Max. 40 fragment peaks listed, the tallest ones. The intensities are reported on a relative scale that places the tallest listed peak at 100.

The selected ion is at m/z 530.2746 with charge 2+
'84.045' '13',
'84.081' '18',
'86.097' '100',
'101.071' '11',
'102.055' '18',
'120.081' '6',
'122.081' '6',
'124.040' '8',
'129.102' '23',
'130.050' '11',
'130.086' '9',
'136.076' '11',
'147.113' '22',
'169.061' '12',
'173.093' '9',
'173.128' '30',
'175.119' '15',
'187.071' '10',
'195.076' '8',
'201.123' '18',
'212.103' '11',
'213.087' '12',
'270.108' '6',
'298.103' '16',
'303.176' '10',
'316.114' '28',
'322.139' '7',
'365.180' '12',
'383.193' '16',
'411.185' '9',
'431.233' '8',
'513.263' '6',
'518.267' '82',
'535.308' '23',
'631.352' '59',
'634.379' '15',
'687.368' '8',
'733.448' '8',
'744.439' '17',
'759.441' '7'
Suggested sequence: EGEIISQAGR
Conf.: confident, 99%
Molecular formula: C43H74N14O17
Calculated mass: 1058.5356 Da
Bonds covered: 7 of 9
From protein: Protein translocase subunit SecA (PANT1444_LOCUS21995, A0A7S0NGF1)
Location: 490-499
Precursor neutral mass: 1058.535 Da
Stretches of unproven order: E1-G2, A8-G9
Interpreted peaks: imm E-H2O at 84.045 | imm L/I at 86.097 | imm Q at 101.071 | a1 at 102.055 | b2-H2O at 169.061 | internal-IS-CO at 173.128 | y1 at 175.119 | b2 at 187.071 | internal-IS at 201.123 | b3-H2O at 298.103 | y3 at 303.176 | b3 at 316.114 | b4-H2O at 411.185 | y4 at 431.233 | y5 at 518.267 | y6 at 631.352 | y7 at 744.439

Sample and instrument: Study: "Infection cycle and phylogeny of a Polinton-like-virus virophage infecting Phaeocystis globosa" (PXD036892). Conditions of this sample: method: Q Exactive HF. Digestion: trypsin. How were the ions fragmented? By HCD.